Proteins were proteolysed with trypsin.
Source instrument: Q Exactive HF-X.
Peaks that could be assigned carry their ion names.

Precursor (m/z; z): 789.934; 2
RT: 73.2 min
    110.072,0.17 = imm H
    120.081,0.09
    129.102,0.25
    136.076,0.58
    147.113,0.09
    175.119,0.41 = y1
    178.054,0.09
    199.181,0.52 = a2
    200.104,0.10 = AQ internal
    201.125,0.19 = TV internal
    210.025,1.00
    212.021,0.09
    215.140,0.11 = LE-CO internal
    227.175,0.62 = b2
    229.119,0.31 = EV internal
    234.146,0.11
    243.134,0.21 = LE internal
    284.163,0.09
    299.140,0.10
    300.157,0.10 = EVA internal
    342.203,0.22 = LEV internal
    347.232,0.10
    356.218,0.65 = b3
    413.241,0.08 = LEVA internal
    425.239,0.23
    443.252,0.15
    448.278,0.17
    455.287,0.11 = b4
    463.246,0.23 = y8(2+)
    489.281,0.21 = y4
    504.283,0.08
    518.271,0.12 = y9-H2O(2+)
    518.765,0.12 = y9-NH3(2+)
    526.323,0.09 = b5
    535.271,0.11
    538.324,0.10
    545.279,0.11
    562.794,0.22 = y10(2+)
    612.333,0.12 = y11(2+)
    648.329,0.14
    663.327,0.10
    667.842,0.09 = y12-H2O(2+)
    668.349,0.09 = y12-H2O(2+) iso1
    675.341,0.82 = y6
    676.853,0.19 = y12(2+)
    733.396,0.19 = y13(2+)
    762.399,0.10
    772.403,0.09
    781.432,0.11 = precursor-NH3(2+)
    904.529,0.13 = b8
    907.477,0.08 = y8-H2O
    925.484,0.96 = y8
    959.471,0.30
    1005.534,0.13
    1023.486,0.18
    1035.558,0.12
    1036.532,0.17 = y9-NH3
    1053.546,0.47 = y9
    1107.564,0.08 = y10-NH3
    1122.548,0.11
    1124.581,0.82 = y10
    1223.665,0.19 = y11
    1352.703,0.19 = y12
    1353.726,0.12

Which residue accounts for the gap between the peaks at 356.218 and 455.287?
Delta = 99.069; match: valine (V) (residue mass 99.068).

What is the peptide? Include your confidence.
ILEVAQHLGENTVR
Probability correct: 0.99

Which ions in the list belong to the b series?
b2, b3, b4, b5 and b8.

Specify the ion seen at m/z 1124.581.
mz=1124.581; ion=y10; description=the last 10 residues (AQHLGENTVR), charge 1+